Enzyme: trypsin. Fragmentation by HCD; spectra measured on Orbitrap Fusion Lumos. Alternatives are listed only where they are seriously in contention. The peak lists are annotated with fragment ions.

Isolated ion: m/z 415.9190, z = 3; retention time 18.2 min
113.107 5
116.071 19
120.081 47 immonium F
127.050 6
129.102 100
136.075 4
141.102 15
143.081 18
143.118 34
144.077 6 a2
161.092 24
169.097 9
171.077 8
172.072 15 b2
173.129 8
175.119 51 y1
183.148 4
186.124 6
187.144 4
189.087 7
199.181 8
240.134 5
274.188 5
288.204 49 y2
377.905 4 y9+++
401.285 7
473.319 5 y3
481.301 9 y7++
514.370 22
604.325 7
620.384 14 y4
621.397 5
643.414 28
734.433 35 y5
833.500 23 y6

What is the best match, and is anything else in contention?
NGIKVNFK(+57.02)IR
Conf.: 90%